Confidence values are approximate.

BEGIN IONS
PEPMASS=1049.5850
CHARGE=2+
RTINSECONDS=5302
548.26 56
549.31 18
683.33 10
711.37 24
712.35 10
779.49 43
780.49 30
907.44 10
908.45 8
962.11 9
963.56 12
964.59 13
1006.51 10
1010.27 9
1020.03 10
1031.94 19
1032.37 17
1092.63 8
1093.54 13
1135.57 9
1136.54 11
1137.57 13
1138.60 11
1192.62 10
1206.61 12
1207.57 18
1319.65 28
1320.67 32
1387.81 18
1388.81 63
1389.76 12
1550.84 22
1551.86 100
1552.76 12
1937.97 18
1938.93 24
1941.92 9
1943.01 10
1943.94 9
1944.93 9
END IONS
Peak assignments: 548.26 -> b3 | 549.31 -> b3 M+1 | 683.33 -> a4 | 711.37 -> b4 | 712.35 -> b4 M+1 | 779.49 -> y7 | 907.44 -> b6 | 963.56 -> y9 | 1006.51 -> b7 | 1092.63 -> y10 | 1135.57 -> b8 | 1206.61 -> b9 | 1319.65 -> b10 | 1387.81 -> y13 | 1388.81 -> a11 | 1550.84 -> y14
Potential peptides:
* [TMTpro]-GADYPVVEALPGILSHR [confident]
PTMs: a TMTpro tag on the N-terminus
Chemical formula: C89[13C]7H153N23[15N]2O27
Precursor error: +0.5 ppm
Bonds covered: 7 of 16
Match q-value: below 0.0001
Source protein: Phytase-like domain-containing protein (KY5_0552, A0A291Q1F8)

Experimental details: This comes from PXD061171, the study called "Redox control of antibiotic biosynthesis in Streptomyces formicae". Sample species: Streptomyces formicae. Sample details: material: whole-cell biomass; medium: SFM agar; time: 5 days growth. Proteolysis was carried out with trypsin. Setup: Orbitrap Eclipse, CID. Fragment tolerance: 0.5 m/z.